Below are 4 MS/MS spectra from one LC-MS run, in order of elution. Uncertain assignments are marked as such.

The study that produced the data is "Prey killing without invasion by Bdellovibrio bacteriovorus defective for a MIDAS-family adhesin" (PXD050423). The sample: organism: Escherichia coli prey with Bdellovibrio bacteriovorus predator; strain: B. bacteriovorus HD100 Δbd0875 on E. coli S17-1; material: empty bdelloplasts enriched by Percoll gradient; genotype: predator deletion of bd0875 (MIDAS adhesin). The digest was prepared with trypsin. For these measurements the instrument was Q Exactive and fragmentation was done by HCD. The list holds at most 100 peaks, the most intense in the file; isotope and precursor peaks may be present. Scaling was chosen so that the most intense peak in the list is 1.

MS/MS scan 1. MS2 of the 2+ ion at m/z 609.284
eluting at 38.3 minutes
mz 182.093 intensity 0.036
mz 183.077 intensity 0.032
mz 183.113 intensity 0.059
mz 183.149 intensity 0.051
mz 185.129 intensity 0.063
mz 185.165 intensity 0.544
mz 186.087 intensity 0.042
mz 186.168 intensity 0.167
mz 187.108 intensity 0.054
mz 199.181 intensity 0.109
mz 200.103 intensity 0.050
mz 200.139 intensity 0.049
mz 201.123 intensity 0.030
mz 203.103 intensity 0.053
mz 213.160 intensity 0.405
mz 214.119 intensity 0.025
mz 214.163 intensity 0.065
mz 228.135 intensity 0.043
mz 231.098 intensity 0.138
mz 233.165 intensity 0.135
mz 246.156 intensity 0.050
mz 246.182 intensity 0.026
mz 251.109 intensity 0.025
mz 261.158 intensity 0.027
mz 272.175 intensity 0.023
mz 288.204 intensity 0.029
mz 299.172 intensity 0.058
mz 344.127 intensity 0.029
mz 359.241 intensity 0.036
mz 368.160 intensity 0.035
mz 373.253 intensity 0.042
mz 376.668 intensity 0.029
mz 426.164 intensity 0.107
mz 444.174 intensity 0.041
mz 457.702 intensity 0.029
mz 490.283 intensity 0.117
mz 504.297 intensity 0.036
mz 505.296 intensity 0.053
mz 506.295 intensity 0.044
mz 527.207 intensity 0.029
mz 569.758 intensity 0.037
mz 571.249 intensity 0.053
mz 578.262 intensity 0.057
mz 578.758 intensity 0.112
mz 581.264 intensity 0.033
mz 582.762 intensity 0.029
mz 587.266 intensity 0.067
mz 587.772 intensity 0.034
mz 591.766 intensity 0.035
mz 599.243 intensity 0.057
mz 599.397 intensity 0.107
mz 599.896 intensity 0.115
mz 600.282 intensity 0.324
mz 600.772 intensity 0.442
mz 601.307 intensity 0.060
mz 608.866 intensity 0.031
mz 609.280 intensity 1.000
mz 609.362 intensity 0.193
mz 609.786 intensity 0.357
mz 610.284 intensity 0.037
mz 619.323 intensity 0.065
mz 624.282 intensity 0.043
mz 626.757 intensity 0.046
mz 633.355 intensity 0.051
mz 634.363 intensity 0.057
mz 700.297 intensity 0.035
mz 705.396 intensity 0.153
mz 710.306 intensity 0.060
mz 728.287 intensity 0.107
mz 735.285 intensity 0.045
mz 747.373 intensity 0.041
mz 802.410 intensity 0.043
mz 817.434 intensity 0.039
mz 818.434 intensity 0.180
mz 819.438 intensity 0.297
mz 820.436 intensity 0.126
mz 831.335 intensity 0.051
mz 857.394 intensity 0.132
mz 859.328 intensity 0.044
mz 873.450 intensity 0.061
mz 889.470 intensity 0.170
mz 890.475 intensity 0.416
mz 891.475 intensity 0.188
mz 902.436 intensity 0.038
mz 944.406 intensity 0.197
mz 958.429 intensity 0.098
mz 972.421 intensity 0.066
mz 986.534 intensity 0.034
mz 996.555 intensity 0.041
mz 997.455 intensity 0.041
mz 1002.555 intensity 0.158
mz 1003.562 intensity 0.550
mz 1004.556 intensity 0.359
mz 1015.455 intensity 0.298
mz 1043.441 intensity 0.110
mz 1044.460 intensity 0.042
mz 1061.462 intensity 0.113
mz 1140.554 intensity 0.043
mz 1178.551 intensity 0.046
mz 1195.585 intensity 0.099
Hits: {"QATFEEMIAR plus a sodium ion in place of a proton (+21.982 Da), site not determined": "65%", "none of these": "35%"}
Fragment matches: 182.09 b2-H2O, 183.08 b2-NH3, 200.10 b2, 246.16 y2, 359.24 y3, 490.28 y4, 571.25 a5, 599.24 b5, 600.28 precursor-H2O(2+), 600.77 precursor-NH3(2+), 601.31 y5-H2O, 609.28 precursor(2+), 609.79 precursor(2+) 13C, 610.28 precursor(2+) 13C2, 619.32 y5, 700.30 a6, 728.29 b6, 831.34 a7, 859.33 b7, 1015.46 a9, 1043.44 b9

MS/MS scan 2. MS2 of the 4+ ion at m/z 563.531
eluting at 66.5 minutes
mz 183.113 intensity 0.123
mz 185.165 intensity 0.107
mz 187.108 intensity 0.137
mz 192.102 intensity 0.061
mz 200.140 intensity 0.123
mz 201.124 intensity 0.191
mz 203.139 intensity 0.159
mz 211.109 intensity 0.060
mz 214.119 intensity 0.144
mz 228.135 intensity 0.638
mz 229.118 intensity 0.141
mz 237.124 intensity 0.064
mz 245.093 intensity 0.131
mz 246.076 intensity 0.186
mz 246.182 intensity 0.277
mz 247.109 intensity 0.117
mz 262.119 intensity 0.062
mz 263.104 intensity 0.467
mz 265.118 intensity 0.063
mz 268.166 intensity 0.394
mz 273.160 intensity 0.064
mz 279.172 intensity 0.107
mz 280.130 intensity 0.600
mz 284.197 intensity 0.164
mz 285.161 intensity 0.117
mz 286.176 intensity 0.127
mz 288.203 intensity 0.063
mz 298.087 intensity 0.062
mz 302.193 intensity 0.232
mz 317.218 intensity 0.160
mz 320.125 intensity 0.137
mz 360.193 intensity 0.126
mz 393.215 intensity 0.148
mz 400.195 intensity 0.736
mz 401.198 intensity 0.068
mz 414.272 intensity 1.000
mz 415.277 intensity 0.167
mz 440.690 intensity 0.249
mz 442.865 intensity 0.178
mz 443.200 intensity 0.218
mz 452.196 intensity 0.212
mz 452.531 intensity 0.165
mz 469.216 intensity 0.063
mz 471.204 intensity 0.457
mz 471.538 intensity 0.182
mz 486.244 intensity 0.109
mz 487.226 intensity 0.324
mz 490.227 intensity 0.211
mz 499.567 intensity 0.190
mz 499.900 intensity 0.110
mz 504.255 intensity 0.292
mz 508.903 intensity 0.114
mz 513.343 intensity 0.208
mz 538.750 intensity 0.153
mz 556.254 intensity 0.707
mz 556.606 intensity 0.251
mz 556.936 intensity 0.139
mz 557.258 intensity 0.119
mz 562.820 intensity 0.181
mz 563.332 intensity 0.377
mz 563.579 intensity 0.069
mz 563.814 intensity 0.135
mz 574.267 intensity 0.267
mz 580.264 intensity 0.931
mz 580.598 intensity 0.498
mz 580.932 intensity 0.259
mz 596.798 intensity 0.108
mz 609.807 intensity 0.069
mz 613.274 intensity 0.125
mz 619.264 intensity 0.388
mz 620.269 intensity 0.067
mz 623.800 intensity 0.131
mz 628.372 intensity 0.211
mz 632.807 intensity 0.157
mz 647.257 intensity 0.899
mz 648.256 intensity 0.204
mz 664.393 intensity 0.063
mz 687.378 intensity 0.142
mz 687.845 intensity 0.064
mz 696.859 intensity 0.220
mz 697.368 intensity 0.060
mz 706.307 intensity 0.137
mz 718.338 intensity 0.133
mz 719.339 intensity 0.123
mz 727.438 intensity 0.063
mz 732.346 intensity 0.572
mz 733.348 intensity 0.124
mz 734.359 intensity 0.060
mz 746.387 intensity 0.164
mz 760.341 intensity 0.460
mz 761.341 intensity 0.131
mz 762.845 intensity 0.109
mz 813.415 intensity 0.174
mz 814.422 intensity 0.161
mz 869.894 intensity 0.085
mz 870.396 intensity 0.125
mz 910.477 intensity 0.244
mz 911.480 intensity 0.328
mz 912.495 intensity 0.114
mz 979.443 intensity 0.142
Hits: {"RGADSC[Carbamidomethyl]LVSIAGEGLVDVPAVK and a calcium ion in place of two protons (+37.947 Da), position not fixed by the fragments": "90%"}
Fragment matches: 246.18 y2, 268.17 internal VPA, 317.22 y3, 400.20 b4, 401.20 b4 13C, 414.27 y4, 415.28 y4 13C, 469.22 b5-H2O, 487.23 b5, 513.34 y5, 596.80 y12(2+), 619.26 a6, 620.27 a6 13C, 628.37 y6, 647.26 b6, 648.26 b6 13C, 687.85 y14-H2O(2+), 696.86 y14(2+), 697.37 y14(2+) 13C, 706.31 b14(2+), 727.44 y7, 732.35 a7, 733.35 a7 13C, 746.39 y15(2+), 760.34 b7, 761.34 b7 13C, 762.85 b15(2+), 869.89 b17(2+), 870.40 b17(2+) 13C

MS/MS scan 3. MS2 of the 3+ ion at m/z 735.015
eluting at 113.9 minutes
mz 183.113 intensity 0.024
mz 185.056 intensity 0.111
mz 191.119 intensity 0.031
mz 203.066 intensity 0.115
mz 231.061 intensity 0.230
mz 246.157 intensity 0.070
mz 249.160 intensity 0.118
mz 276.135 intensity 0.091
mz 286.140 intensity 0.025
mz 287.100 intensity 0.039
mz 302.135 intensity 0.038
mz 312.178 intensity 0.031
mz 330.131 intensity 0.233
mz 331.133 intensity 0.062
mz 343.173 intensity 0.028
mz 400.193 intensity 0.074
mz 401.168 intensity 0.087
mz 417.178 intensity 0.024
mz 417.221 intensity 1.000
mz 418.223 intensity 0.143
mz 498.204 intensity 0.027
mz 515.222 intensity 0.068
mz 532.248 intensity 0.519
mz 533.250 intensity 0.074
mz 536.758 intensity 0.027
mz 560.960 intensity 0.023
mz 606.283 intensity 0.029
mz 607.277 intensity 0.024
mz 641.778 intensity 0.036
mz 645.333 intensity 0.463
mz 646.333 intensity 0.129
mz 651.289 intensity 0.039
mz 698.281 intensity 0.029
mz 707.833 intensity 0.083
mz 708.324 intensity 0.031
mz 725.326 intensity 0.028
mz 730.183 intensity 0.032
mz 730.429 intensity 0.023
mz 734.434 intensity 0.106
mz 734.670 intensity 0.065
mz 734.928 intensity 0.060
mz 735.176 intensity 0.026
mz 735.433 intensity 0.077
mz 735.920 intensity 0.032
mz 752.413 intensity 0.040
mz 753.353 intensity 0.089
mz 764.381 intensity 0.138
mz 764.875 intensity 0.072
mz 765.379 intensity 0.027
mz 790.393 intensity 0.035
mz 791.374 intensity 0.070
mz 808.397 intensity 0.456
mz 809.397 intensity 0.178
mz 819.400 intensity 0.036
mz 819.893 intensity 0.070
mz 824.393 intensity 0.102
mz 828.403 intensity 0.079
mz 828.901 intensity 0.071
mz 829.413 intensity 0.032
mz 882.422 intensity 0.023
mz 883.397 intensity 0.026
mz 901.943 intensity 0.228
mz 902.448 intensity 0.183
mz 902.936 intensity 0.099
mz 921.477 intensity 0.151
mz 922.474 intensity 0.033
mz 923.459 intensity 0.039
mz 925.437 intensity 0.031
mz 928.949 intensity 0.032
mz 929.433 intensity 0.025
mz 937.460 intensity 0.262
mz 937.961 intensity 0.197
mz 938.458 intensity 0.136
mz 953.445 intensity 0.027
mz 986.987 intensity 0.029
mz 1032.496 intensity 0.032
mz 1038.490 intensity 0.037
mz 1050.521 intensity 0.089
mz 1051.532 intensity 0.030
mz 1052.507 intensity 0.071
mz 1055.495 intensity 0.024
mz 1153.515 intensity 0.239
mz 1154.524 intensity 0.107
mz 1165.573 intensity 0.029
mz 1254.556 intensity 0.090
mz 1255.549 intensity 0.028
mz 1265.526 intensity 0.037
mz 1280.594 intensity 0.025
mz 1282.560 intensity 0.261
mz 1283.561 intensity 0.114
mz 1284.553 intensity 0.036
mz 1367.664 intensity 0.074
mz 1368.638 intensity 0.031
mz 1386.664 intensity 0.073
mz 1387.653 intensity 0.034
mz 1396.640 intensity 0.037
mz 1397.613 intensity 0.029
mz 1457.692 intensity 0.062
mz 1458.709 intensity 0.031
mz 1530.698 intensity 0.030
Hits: {"DDVAFQIINDELYLDGNAR with a sodium ion in place of a proton (+21.982 Da) (unlocalised)": "90%"}
Fragment matches: 203.07 a2, 231.06 b2, 246.16 y2, 276.14 internal FQ, 286.14 internal DVA, 287.10 internal DGN, 302.14 a3, 330.13 b3, 331.13 b3 13C, 343.17 y3-NH3, 400.19 y4-NH3, 401.17 b4, 417.22 y4, 418.22 y4 13C, 515.22 y5-NH3, 532.25 y5, 533.25 y5 13C, 645.33 y6, 646.33 y6 13C, 651.29 y11(2+), 707.83 y12(2+), 764.38 y13(2+), 790.39 y7-H2O, 791.37 y7-NH3, 808.40 y7, 809.40 y7 13C, 819.40 y14-H2O(2+), 819.89 y14-NH3(2+), 828.40 y14(2+), 828.90 y14(2+) 13C, 901.94 y15(2+), 902.45 y15(2+) 13C, 921.48 y8, 922.47 y8 13C, 928.95 y16-NH3(2+), 937.46 y16(2+), 937.96 y16(2+) 13C, 938.46 y16(2+) 13C2, 986.99 y17(2+), 1050.52 y9, 1051.53 y9 13C, 1153.52 b10, 1154.52 b10 13C, 1254.56 a11, 1255.55 a11 13C, 1265.53 b11-NH3, 1282.56 b11, 1283.56 b11 13C, 1396.64 y12-H2O

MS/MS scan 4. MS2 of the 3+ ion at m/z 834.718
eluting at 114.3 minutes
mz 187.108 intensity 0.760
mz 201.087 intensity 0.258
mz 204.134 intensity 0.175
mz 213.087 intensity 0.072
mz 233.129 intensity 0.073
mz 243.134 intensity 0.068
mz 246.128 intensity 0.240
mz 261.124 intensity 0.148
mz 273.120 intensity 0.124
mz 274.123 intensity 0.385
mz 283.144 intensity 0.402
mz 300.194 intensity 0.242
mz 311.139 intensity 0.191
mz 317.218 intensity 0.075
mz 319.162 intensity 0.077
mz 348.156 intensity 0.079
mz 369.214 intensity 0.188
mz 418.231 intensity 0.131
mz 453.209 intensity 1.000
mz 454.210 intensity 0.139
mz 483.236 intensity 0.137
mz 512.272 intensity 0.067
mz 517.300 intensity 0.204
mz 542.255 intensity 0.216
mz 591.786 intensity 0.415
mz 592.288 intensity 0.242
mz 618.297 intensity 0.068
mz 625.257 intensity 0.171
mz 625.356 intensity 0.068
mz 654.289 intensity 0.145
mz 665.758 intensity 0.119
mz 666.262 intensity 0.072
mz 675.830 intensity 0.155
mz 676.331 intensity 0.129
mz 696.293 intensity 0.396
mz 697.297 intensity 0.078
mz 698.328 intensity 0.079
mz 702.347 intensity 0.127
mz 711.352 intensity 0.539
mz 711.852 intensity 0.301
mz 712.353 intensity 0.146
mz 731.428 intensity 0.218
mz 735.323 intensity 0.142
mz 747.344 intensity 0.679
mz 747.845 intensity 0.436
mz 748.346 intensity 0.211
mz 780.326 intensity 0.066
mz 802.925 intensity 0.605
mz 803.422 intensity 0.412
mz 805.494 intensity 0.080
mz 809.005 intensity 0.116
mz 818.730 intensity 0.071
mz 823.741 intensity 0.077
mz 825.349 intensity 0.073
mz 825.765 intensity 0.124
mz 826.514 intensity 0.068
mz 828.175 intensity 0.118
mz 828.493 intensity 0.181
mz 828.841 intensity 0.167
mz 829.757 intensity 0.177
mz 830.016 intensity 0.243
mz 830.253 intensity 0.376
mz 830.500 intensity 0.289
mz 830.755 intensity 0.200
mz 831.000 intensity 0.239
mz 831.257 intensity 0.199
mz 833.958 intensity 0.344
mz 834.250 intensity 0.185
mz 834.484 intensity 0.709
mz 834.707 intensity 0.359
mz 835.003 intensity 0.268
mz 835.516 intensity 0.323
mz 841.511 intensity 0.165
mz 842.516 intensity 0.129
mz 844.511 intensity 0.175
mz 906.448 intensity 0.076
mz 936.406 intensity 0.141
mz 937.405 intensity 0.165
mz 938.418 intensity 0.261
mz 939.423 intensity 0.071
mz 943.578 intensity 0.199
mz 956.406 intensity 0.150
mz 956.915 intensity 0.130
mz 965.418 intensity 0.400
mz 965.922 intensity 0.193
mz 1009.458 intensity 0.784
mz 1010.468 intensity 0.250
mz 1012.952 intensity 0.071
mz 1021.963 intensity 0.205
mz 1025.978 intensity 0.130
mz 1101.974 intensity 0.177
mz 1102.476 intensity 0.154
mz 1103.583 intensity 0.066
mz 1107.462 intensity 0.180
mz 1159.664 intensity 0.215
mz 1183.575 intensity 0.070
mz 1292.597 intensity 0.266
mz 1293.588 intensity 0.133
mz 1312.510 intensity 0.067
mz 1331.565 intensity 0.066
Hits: {"SVLC[Carbamidomethyl]IGGSWLVPADALEAGDYDR and a potassium ion in place of a proton (+37.956 Da), position not fixed by the fragments": "90%"}
Fragment matches: 187.11 b2, 273.12 y2-NH3, 300.19 b3, 453.21 y3, 454.21 y3 13C, 625.26 y5, 696.29 y6, 697.30 y6 13C, 938.42 y8, 939.42 y8 13C, 956.41 y18-H2O(2+), 956.92 y18-H2O(2+) 13C, 965.42 y18(2+), 965.92 y18(2+) 13C, 1009.46 y9, 1010.47 y9 13C, 1012.95 y19-H2O(2+), 1021.96 y19(2+), 1101.97 y20(2+), 1102.48 y20(2+) 13C, 1312.51 y12-H2O